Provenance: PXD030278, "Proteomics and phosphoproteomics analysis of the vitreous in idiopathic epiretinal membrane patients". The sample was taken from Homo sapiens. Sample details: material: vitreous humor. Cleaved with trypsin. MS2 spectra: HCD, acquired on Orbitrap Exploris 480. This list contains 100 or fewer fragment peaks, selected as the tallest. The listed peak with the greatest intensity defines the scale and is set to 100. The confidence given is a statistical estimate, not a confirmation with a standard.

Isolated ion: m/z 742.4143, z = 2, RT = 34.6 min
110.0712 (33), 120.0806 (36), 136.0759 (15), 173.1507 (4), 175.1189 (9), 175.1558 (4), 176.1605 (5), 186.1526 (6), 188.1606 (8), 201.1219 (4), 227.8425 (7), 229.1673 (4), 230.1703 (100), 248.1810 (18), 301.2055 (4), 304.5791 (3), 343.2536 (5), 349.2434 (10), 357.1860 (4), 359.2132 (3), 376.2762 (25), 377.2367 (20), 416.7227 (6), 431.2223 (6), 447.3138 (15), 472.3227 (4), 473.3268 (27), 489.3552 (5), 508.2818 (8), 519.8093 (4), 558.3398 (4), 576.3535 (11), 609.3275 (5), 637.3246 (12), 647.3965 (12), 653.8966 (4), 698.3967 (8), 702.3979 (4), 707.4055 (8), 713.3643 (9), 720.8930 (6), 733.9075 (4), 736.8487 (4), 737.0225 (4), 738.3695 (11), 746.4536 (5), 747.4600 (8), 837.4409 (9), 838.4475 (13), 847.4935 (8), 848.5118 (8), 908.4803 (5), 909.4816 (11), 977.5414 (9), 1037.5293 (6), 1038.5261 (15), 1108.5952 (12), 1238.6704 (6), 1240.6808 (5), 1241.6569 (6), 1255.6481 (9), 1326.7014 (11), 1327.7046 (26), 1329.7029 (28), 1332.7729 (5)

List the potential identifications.
(tmt)-FMETVAEK(tmt)A (high, 99%)

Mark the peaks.
120.0806 imm(F)
230.1703 cleaved tag
349.2434 a1
377.2367 b1
447.3138 y2
508.2818 b2
558.3398 y3-H2O
576.3535 y3
609.3275 a3
637.3246 b3
647.3965 y4
733.9075 precursor-NH3++
738.3695 b4
746.4536 y5
837.4409 b5
908.4803 b6
1037.5293 b7

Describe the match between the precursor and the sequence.
The theoretical m/z is 742.4152, which gives an error of -1.2 ppm.

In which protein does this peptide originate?
Clusterin (CLU, P10909), residues 430 to 438.